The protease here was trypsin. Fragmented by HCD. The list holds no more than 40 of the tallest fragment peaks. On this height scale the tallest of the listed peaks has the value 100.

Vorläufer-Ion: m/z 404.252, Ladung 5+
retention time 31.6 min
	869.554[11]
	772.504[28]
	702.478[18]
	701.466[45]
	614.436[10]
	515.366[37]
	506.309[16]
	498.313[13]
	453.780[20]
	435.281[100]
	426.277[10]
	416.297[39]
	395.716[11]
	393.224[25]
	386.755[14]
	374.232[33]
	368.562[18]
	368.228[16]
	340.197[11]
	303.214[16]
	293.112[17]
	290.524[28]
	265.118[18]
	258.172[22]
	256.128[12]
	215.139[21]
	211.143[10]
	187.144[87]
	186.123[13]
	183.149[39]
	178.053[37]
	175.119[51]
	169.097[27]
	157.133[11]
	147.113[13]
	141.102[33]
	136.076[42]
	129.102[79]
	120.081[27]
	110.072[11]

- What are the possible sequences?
  TLKVHSSGKPIPASVVLKR 0.99

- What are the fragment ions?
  [(110.072, "imm(H)"), (141.102, "internal PA-CO"), (169.097, "internal PA"), (175.119, "y1"), (183.149, "internal PI-CO"), (186.123, "internal GK"), (187.144, "a2"), (211.143, "internal PI"), (215.139, "b2"), (256.128, "internal PAS"), (258.172, "y7³⁺"), (290.524, "y8³⁺"), (303.214, "y2"), (386.755, "y7²⁺"), (416.297, "y3"), (426.277, "y8-H2O²⁺"), (435.281, "y8²⁺"), (515.366, "y4"), (614.436, "y5"), (701.466, "y6"), (772.504, "y7"), (869.554, "y8")]

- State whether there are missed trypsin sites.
  n = 2; after K3 and K18.

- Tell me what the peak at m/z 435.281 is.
  m/z 435.281 is labelled y8²⁺, which refers to the last 8 residues (PASVVLKR), charge 2+.

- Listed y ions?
  y1, y2, y3, y4, y5, y6, y7 and y8.